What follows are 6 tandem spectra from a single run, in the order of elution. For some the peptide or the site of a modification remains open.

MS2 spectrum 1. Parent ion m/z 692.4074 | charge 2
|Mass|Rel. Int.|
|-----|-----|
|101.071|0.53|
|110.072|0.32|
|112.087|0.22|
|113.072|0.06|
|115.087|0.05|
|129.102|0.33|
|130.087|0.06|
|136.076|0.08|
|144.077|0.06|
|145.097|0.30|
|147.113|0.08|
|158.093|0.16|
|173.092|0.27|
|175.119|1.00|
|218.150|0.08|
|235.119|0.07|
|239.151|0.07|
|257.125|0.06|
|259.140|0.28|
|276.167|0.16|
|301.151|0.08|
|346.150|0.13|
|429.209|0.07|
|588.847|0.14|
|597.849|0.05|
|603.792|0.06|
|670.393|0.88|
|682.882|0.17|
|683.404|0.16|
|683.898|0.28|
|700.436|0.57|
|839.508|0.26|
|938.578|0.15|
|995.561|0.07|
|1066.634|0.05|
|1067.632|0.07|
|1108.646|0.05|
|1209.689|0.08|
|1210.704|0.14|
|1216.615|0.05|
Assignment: TAQQVRPITITR
Probability: 0.99
What each peak is:
101.071,Imm-Q
112.087,Imm-R-NH3
145.097,a2
158.093,y1-NH3
173.092,b2
175.119,y1
257.125,int QQ
259.140,y2-NH3
276.167,y2
301.151,b3
429.209,b4
597.849,y10-NH3^2
683.404,precursor-H2O^2
683.898,precursor-NH3^2
700.436,y6
839.508,y7-NH3
938.578,y8-NH3
995.561,b9
1066.634,y9-NH3
1067.632,y9-NH3 M+1
1108.646,b10
1209.689,b11

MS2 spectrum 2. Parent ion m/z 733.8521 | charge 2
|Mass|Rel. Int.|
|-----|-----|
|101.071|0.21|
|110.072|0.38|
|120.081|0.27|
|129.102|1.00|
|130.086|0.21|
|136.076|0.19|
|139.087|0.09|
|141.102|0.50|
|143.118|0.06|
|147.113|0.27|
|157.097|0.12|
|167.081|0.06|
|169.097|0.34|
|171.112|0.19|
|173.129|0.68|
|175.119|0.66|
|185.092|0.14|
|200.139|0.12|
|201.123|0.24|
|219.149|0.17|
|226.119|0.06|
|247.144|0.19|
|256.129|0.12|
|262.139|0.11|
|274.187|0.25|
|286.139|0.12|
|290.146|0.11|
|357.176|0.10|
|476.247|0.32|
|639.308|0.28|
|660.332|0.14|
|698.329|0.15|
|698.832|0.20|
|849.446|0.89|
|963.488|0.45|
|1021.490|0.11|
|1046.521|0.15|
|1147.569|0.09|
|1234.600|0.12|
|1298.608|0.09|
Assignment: APSTM[Oxidation]NPIYSVDR
Probability: 0.99
What each peak is:
136.076,Imm-Y
141.102,a2
157.097,int PS-CO
167.081,int PS-H2O
169.097,b2
175.119,y1
185.092,int PS
256.129,b3
286.139,int PST
290.146,y2
357.176,b4
476.247,y4
639.308,y5
698.329,y12^2
698.832,y12^2 M+1
849.446,y7
963.488,y8
1046.521,y9-CH4SO
1147.569,y10-CH4SO
1234.600,y11-CH4SO
1298.608,y11

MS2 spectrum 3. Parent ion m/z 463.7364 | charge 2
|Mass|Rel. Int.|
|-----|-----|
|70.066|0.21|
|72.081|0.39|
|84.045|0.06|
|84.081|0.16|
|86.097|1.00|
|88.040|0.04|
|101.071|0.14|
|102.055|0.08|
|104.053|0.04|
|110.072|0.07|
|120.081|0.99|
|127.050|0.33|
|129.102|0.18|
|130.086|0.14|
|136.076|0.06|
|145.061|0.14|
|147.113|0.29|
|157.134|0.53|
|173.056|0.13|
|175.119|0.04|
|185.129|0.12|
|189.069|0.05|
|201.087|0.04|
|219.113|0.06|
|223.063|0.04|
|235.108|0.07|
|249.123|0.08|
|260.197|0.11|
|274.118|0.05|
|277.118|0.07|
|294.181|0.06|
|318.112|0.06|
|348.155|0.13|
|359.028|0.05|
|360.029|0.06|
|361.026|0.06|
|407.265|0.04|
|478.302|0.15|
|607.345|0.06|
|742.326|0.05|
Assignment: GDFEAFIK
Probability: 0.99
What each peak is:
84.045,Imm-E-H2O
84.081,Imm-K-NH3
86.097,Imm-L/I
88.040,Imm-D
102.055,Imm-E
120.081,Imm-F
129.102,y1-H2O
130.086,y1-NH3
145.061,a2
147.113,y1
173.056,b2
201.087,int EA
219.113,int AF
249.123,int FE-CO
260.197,y2
277.118,int FE
348.155,int FEA
407.265,y3
478.302,y4
607.345,y5

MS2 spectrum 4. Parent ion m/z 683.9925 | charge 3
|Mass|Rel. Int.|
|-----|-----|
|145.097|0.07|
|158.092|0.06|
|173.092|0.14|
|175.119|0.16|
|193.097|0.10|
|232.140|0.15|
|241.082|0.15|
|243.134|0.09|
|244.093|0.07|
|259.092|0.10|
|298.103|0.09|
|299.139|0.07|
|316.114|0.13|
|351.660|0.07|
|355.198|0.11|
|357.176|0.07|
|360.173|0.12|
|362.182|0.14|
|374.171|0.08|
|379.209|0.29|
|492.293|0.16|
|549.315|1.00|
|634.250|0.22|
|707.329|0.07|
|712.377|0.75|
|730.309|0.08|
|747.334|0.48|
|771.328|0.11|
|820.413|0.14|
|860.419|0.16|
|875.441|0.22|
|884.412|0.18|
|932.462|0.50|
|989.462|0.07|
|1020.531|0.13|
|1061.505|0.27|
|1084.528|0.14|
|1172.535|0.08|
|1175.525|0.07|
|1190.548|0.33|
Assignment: M[Oxidation]DKDQLIEEGYYGIFGR
Probability: 0.99
What each peak is:
158.092,y1-NH3
175.119,y1
232.140,y2
241.082,int EE-H2O
243.134,int IE
244.093,int DQ
259.092,int EE
298.103,int EEG-H2O
316.114,int EEG
357.176,int DQL
362.182,y3-NH3
374.171,b6^2
379.209,y3
492.293,y4
549.315,y5
634.250,b5
712.377,y6
730.309,b6-NH3
747.334,b6
771.328,b13-NH3^2
860.419,b7
875.441,y7
932.462,y8
989.462,b8
1061.505,y9
1172.535,y10-H2O
1175.525,b10
1190.548,y10

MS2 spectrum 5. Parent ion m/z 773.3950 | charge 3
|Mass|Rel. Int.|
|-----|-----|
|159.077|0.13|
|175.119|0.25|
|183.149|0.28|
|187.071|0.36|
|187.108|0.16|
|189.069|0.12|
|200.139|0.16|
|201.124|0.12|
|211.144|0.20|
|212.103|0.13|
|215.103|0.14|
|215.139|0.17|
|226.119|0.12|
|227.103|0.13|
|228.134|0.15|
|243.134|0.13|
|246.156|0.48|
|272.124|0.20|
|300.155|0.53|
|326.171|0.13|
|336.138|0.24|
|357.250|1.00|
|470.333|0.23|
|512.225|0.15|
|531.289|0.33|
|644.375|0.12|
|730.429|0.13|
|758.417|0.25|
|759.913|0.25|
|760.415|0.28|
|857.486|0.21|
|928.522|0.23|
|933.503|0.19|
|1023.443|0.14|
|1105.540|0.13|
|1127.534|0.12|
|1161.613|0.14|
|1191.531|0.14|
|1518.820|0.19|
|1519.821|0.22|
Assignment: ELATANFNESVDVAVNLGIDAR
Probability: 0.90
What each peak is:
175.119,y1
215.139,a2
243.134,b2
246.156,y2
300.155,int IDA
531.289,y5
644.375,y6
758.417,y7
857.486,y8
928.522,y9

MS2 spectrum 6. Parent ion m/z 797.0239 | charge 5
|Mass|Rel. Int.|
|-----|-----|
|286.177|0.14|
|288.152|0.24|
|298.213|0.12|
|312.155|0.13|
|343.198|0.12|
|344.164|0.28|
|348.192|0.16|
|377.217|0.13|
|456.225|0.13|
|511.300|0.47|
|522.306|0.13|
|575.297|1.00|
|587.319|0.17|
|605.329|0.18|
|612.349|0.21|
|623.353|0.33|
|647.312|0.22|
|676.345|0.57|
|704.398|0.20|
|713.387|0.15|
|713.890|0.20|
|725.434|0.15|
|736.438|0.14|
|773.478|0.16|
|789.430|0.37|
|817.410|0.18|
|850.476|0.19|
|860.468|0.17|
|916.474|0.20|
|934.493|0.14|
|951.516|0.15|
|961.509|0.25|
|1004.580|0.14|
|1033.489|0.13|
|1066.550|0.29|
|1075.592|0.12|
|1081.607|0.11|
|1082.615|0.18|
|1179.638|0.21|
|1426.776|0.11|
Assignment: SLFSGLVETIQVTGSEGELGIFHGHTPLLTAITPGM[Oxidation]VR
Probability: 0.60
What each peak is:
286.177,int LTA
288.152,y5^2
343.198,int TIQ
348.192,b3
511.300,y5-CH4SO
575.297,y5
587.319,b6-H2O
605.329,b6
612.349,y6-CH4SO
676.345,y6
704.398,b7
725.434,y7-CH4SO
789.430,y7
860.468,y8
916.474,b9-H2O
934.493,b9
961.509,y9

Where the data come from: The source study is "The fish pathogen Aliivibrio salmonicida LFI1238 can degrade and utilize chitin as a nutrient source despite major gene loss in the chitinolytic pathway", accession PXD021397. The sample was prepared from Aliivibrio salmonicida LFI1238. Sample conditions: strain: LFI1238; medium: minimal medium with 1% beta-chitin as sole carbon source; time: mid-exponential phase. The proteins underwent trypsin digestion. Spectra were recorded on Q Exactive using HCD fragmentation.